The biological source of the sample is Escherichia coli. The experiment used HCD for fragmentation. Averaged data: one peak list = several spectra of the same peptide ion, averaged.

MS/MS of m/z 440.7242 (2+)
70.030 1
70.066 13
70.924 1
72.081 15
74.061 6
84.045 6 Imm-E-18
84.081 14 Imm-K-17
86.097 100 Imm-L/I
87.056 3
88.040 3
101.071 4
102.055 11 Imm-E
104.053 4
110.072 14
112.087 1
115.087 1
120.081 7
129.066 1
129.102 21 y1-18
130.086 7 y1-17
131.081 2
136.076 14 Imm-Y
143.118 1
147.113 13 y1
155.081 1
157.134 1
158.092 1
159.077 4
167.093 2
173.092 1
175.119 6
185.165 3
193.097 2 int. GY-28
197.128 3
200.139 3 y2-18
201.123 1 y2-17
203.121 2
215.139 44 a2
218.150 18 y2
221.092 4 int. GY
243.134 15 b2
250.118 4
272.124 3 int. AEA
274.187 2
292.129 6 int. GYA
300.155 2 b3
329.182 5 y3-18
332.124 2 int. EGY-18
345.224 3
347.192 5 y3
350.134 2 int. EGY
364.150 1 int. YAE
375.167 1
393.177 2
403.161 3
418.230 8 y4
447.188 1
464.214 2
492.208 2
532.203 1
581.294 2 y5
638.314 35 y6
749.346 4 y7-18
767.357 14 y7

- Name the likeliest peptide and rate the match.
  LEGYAEAK
Estimated confidence: 0.99

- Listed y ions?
  y1, y2, y3, y4, y5, y6 and y7.

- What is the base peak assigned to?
  For m/z 86.097, the assignment is Imm-L/I: the immonium ion of leucine or isoleucine.

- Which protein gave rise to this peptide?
  Valine--tRNA ligase (valS, P07118), residues 931 to 938.

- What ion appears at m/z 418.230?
  The signal at m/z 418.230 corresponds to y4, namely the last 4 residues (AEAK), charge 1+.